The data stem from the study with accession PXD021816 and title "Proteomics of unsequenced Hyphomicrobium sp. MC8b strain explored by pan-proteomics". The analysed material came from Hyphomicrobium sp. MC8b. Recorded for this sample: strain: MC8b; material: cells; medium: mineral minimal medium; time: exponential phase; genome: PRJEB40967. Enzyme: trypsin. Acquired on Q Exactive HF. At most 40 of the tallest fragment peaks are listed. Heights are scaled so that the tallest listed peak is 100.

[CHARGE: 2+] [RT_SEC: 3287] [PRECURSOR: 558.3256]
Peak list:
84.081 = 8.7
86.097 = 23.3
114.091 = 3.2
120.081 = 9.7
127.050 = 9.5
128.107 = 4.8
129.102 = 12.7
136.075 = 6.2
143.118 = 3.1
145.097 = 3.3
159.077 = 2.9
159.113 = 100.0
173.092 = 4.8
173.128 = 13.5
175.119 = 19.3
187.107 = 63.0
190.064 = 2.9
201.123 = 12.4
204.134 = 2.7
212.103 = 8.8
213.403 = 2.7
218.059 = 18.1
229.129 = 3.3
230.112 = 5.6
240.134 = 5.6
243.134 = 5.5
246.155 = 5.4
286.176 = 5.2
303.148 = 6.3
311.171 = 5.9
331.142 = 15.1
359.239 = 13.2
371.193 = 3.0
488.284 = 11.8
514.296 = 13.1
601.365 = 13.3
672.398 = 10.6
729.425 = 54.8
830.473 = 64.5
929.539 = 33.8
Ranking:
1. SVVTGALEIAR (prob. 99%)
Modified residues: none | Chemical formula: C48H86N14O16 | Matched intensity: 77% | Bonds covered: 9 of 10 | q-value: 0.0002 | Protein match: Isoleucine--tRNA ligase (ileS, A0A1I7NLR8) | Measured neutral mass: 1114.637 Da | Residues whose order the peaks leave open: S1-V2
Fragment matches: 86.097 L/I immonium | 159.077 internal TG | 159.113 a2 | 173.128 internal VT-CO | 175.119 y1 | 187.107 b2 | 201.123 internal VT | 212.103 internal TGA-H2O | 229.129 y2-NH3 | 230.112 internal TGA | 243.134 internal LE | 246.155 y2 | 286.176 b3 | 359.239 y3 | 371.193 internal GALE | 488.284 y4 | 601.365 y5 | 672.398 y6 | 729.425 y7 | 830.473 y8 | 929.539 y9